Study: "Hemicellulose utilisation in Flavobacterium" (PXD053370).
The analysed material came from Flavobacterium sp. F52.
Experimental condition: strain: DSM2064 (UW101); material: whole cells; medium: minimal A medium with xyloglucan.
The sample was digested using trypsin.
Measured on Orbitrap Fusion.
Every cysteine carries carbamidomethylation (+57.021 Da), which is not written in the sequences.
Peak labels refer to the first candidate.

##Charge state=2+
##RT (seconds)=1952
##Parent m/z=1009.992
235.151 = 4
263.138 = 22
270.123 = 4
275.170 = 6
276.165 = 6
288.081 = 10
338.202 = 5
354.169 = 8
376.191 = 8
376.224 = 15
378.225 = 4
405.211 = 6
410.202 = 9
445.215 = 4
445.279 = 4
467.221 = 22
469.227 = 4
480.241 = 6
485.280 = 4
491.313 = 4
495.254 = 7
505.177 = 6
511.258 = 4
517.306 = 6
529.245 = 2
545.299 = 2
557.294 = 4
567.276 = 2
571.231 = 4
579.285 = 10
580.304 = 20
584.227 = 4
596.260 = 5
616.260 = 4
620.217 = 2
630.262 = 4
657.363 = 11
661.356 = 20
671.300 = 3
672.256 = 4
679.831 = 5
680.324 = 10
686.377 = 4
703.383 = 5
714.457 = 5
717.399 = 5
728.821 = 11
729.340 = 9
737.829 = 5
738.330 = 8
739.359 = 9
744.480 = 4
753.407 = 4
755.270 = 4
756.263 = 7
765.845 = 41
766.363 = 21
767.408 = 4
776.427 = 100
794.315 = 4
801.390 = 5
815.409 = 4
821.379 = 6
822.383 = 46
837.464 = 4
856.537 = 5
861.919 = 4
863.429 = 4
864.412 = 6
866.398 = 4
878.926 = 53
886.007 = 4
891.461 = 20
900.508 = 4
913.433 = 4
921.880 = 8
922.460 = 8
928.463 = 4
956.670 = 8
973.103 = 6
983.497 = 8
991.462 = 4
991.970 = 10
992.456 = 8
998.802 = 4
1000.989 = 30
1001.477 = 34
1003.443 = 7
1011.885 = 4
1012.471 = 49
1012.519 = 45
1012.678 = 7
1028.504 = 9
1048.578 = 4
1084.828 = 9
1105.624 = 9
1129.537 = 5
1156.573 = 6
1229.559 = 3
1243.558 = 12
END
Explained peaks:
776.43  y_6
878.93  y_15(2+)
822.38  y_14(2+)
765.85  y_13(2+)
1001.48  precursor-NH3(2+)
1000.99  precursor-H2O(2+)
467.22  y_3
263.14  b_2
580.30  y_4
661.36  b_6
891.46  y_7
376.22  b_3
1243.56  b_11
728.82  y_12-NH3(2+)
288.08  internal GDD
1028.50  y_8
1156.57  y_9
679.83  y_11(2+)
928.46  y_16(2+)
991.46  b_9
863.43  b_8
671.30  y_11-NH3(2+)
ID: YVLLGDDSQHDPVLYER
Match confidence: 99%
Calculated monoisotopic mass: 2017.9745 Da | Observed mass: 2017.969 Da | Order not fixed by the main ion series: G5-D6, D7-S8, P12-V13, Y15-R17